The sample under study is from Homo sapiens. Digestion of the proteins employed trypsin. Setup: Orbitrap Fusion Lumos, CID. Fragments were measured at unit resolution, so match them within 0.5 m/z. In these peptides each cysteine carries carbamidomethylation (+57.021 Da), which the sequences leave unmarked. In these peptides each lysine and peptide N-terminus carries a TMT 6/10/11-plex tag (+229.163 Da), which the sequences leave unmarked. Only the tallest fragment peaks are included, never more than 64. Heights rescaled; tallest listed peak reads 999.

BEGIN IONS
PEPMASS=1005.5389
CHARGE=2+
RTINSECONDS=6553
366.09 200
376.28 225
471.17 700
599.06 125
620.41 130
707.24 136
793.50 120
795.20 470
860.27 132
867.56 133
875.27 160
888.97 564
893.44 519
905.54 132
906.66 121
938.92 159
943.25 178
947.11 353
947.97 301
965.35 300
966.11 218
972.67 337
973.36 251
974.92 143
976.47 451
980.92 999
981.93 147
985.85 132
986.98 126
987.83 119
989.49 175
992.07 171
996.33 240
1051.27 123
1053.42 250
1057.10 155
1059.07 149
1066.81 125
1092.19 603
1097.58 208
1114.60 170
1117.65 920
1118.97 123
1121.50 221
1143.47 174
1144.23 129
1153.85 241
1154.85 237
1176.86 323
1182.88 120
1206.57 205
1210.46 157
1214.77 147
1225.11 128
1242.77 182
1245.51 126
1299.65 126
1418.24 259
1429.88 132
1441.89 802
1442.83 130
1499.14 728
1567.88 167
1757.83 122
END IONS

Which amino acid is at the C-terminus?
Lysine, i.e. K.

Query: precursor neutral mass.
Evaluating 2 × (m/z − 1.00728) gives 2009.063 Da.

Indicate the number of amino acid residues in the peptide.
The peptide is 14 residues long.

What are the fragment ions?
* 376.28 = y1+ +K
* 620.41 = y3+ +LM
* 707.24 = y4+ +S
* 1117.65 = y8+
* 1245.51 = y9+ +Q
* 1441.89 = y11+ +PV
* 893.44 = b6+
* 1567.88 = y13-H3PO4+
* 471.17 = b3-H3PO4+
* 795.20 = b6-H3PO4+
* 875.27 = b6-H2O+
* 973.36 = b7-NH3+
* 1442.83 = y11+ isotope

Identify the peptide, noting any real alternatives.
DGS[Phospho]PVQPSLLSLMK
Match probability: 99%

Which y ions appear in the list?
y1, y3, y4, y8, y9 and y11.

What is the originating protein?
Methylcytosine dioxygenase TET1 (TET1, Q8NFU7), residues 869 to 882.

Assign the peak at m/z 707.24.
m/z 707.24 is y4+: the last 4 residues (SLMK), charge 1+.

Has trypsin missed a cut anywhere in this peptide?
None present.